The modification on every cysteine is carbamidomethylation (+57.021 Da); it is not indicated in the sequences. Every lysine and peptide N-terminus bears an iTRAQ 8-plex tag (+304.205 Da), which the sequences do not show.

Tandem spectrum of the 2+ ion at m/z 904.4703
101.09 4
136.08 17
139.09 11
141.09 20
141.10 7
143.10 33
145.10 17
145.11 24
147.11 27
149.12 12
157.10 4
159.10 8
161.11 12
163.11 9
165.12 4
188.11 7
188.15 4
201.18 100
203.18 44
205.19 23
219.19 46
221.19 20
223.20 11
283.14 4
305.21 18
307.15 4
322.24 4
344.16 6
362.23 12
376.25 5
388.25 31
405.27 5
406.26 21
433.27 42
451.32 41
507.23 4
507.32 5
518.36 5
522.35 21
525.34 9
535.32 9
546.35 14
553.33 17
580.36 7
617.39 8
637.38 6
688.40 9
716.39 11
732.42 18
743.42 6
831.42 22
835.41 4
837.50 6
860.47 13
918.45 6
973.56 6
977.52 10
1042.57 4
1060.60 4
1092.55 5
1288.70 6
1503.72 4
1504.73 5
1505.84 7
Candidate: TFYN(+0.98)SFYEK
Confidence in the match: secure, 99%
Molecular formula: C72[13C]14H122N16[15N]2O24
Precursor error: -1.6 ppm
Intensity explained: 23%
Cleavages seen: 8 of 8
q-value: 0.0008
From protein: Phycobilisome rod-core linker polypeptide (cpcG, B0JVR3)
Residues: 89-97
Precursor neutral mass: 1806.926 Da
Order not shown by the fragments: none
Fragment matches: 451.32 [y1] | 831.42 [b4] | 406.26 [b1] | 305.21 [whole tag] | 136.08 [Imm-Y] | 553.33 [b2] | 716.39 [b3] | 977.52 [y5] | 535.32 [b2-H2O] | 688.40 [a3] | 525.34 [a2] | 580.36 [y2] | 743.42 [y3] | 918.45 [b5] | 1092.55 [y6]

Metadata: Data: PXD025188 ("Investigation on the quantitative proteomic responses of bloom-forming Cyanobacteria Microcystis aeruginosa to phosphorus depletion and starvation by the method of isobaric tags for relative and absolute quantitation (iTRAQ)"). The sample derives from Microcystis aeruginosa. Experimental condition: strain: FACHB-905; material: cells; medium: BG-11 with varied phosphorus; time: 7 days; mixed conditions: phosphorus 5.4 mg/L (2 replicates), 0.054 mg/L (3 replicates), 0 mg/L (3 replicates); fraction: SCX fraction 6. The digestion used trypsin. The peptide ions were fragmented by HCD; the mass spectrometer was Q Exactive HF.